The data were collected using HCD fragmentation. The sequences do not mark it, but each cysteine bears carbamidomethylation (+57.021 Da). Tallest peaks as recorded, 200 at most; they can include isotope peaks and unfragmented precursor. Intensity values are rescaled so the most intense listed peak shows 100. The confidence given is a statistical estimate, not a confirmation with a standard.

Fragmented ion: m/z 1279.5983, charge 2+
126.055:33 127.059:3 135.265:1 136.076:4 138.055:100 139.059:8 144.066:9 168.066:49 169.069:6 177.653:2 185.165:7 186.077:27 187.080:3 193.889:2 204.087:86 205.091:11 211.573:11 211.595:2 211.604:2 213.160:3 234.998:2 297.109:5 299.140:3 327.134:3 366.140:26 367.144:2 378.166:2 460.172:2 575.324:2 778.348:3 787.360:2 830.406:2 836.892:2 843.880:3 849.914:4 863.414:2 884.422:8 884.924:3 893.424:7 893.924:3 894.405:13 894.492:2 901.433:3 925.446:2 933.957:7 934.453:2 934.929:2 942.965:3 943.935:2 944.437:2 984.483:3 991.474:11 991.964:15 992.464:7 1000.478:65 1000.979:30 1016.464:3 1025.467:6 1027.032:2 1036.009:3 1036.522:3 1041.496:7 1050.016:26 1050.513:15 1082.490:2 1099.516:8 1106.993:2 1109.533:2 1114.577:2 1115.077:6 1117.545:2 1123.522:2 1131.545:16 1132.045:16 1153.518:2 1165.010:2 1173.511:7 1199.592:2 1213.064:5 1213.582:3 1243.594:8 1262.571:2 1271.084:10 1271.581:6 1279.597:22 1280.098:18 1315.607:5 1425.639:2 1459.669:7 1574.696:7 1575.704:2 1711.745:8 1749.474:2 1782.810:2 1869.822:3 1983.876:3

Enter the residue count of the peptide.
A total of 22 residues.

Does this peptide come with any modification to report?
The answer is no.

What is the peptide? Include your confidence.
1) VITNFNSAHDTDRNLSVDVYYD	secure, 99%

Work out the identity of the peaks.
297.109: y2
460.172: y3
1243.594: y10
1459.669: y12
1574.696: y13
1711.745: y14
1782.810: y15
1869.822: y16
1983.876: y17
1173.511: y20(2+)
213.160: b2
575.324: b5
984.483: b9
1099.516: b10
1315.607: b12
849.914: b15(2+)
893.424: b16(2+)
942.965: b17(2+)
1000.478: b18(2+)
1050.016: b19(2+)
1131.545: b20(2+)
1213.064: b21(2+)
1165.010: y20-NH3(2+)
830.406: b8-NH3
1082.490: b10-NH3
884.422: b16-H2O(2+)
933.957: b17-H2O(2+)
991.474: b18-H2O(2+)
991.964: b18-NH3(2+)
1041.496: b19-NH3(2+)
185.165: a2
1271.084: precursor-NH3(2+)
1279.597: precursor(2+)
378.166: internal DVY
136.076: Y immonium
884.924: b16-H2O(2+) iso1
893.924: b16(2+) iso1
934.453: b17-H2O(2+) iso1
992.464: b18-NH3(2+) iso1
1000.979: b18(2+) iso1
1050.513: b19(2+) iso1
1132.045: b20(2+) iso1
1271.581: precursor-NH3(2+) iso1
1280.098: precursor(2+) iso1
1575.704: y13 iso1

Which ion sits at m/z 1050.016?
The peak at m/z 1050.016 is the ion b19(2+), which here means the first 19 residues (VITNFNSAHDTDRNLSVDV), charge 2+.

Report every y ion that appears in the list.
y2, y3, y10, y12, y13, y14, y15, y16, y17 and y20.

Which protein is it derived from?
Protein-glutamine gamma-glutamyltransferase E (TGM3, Q08188), residues 293 to 314.